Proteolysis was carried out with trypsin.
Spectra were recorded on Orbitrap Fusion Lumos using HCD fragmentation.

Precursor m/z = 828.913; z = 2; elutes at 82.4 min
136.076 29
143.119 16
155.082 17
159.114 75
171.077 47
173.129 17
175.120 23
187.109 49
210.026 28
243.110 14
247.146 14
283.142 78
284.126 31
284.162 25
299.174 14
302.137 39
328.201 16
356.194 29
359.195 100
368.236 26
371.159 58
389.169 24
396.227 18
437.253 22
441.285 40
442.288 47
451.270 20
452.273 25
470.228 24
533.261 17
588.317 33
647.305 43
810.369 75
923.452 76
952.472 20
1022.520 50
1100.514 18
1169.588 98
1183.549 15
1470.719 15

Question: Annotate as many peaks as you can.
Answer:
ion	m/z
y4	533.26
y5	647.31
y6	810.37
y7	923.45
y8	1022.52
y9	1169.59
y12	1470.72
b2	187.11
b3	302.14
b4	389.17
b3-H2O	284.13
b4-H2O	371.16
b5-H2O	470.23
a2	159.11
int(NQ)	243.11
int(VF)	247.15
immonium Y	136.08

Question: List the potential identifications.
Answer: SVDSVFVLYNQEEK
Reliability: confident, 99%

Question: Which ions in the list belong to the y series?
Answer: y4, y5, y6, y7, y8, y9 and y12.

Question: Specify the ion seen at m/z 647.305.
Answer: mz=647.305; ion=y5; description=the last 5 residues (NQEEK), charge 1+

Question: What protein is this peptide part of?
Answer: Nidogen-1 (NID1, P14543), residues 634 to 647.

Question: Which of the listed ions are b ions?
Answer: b2, b3 and b4.